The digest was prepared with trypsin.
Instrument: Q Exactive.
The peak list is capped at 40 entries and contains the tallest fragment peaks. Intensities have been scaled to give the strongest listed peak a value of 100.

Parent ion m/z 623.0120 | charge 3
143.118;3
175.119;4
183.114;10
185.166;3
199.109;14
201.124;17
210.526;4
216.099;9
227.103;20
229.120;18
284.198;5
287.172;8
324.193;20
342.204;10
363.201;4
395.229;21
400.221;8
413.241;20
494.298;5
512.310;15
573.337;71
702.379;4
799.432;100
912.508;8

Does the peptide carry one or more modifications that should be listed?
Modifications to report: none.

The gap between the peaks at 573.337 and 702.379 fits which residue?
Gap: 129.042 | Match: glutamate (E) | Residue mass: 129.043

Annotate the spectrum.
y1 at 175.119, y3 at 363.201, y5 at 573.337, y5++ at 287.172, y6 at 702.379, y7 at 799.432, y7++ at 400.221, y8 at 912.508, b2 at 229.120, b3 at 342.204, b4 at 413.241, b5 at 512.310, b3-H2O at 324.193, b4-H2O at 395.229, b5-H2O at 494.298, a2 at 201.124, int. PE-CO at 199.109, int. SQ at 216.099, int. PE at 227.103, int. VLA at 284.198

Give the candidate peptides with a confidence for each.
EVLAVIDSQLPEPLTSR - firm, 99%

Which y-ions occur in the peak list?
y1, y3, y5, y6, y7 and y8.